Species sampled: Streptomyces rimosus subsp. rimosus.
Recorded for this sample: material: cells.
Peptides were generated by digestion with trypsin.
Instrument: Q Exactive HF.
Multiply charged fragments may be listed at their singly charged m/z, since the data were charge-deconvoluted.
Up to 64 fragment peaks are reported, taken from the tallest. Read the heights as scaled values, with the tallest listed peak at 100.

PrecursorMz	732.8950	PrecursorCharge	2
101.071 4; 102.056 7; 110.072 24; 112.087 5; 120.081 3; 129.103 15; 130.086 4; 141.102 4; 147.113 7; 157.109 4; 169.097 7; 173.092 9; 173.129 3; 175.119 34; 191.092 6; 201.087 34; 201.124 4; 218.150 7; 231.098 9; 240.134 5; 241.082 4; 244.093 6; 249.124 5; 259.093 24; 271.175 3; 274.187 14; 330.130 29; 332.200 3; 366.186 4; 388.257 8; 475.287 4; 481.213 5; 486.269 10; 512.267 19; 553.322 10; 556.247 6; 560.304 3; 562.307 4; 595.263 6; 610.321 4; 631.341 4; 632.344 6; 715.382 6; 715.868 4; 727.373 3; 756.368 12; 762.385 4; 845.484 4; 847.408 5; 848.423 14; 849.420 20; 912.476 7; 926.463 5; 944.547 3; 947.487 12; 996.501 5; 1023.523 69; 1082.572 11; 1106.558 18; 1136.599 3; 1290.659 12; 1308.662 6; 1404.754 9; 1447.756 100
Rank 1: RVNVGWAEGLHAR
ID confidence: very strong
Also possible: none in contention
Mods: none
Elemental formula: C64H101N23O17
Organism: Streptomyces rimosus
Fragment matches: 102.06 is E immonium, 110.07 is H immonium, 112.09 is R-NH3 immonium, 157.11 is y(1)-H2O+, 175.12 is y(1)+, 366.19 is y(3)-NH3+, 553.32 is y(5)+, 610.32 is b(11)++, 912.48 is b(8)+, 996.50 is y(9)+, 1082.57 is b(10)+, 1290.66 is b(12)+